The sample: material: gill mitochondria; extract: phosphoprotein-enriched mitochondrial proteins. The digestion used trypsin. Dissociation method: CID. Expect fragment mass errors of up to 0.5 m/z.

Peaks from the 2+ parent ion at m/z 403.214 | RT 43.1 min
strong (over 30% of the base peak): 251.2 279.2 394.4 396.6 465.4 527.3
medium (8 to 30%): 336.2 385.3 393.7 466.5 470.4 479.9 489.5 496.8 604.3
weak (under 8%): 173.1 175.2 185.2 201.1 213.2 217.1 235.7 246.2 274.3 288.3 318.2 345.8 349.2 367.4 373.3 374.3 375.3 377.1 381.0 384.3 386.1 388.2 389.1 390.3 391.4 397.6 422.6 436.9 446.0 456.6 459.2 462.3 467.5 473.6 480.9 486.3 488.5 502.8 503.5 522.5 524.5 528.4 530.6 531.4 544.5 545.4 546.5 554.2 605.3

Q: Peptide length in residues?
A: The peptide has 7 residues.

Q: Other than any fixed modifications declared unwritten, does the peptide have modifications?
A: No, nothing to report.

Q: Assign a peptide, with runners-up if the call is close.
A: DYGPVVR (98%)

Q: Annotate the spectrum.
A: {"175.2": "y1", "274.3": "y2", "373.3": "y3", "470.4": "y4", "527.3": "y5", "279.2": "b2", "336.2": "b3", "318.2": "b3-H2O", "251.2": "a2", "394.4": "parent-H2O++", "528.4": "y5 isotope"}

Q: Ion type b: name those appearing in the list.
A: b2 and b3.

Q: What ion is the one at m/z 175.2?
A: The peak at m/z 175.2 is the ion y1, which here means the last residue (R), charge 1+.

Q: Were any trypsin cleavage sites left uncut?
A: None.

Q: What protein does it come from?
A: Steroid 21-hydroxylase (CYP356A1, A6YRK7), residues 63 to 69 (other genes whose proteins hold it: 2).